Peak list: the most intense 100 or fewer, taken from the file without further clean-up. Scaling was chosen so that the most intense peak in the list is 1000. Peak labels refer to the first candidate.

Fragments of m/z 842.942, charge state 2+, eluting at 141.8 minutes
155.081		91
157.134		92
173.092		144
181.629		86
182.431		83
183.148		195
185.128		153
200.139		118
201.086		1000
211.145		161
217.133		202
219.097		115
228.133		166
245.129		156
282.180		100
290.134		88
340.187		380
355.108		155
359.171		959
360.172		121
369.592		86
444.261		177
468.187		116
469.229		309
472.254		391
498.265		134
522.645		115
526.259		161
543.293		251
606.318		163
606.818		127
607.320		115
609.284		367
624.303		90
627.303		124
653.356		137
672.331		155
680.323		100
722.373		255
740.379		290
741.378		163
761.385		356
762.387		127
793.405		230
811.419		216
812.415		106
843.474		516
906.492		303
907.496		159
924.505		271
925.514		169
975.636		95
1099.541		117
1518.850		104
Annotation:
ion	m/z
y2 +EA	219.10
y3 +A	290.13
y7	761.39
b2 +IA	185.13
b3 +P	282.18
b6 +LEE	653.36
b8 +GT	811.42
b9 +L	924.51
y2-H2O	201.09
b8-H2O	793.41
b9-H2O	906.49
a2	157.13
internal-PLE	340.19
internal-PFN	359.17
internal-PLEE	469.23
internal-LPFN	472.25
internal-PFNLA	543.29
internal-PFNLAE	672.33
internal-PFN 13C	360.17
y7 13C	762.39
b8 13C	812.42
b9-H2O 13C	907.50
b9 13C	925.51
Suggested sequence: IAPLEEGTLPFNLAEA - fairly confident, 90%
PTMs: none | Calculated mass: 1683.8720 Da | Explained intensity: 55% | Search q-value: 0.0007 | Protein: Electrogenic aspartate/glutamate antiporter SLC25A13, mitochondrial (SLC25A13, Q9UJS0) | Taxon: Homo sapiens | Precursor neutral mass: 1683.869 Da | Cleavage: one end was not made by the enzyme | Order taken from the database: I1-A2, L4-E6, G7-T8, P10-L13, E15-A16

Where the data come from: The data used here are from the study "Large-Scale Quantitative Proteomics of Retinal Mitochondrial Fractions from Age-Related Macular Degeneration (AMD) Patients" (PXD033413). The sample is from Homo sapiens. The sample: material: retinal pigment epithelium, organelle-enriched fraction; clinical group: early AMD (Minnesota Grading System stage 2). Protease used: trypsin. Spectrometer: Orbitrap Fusion Lumos.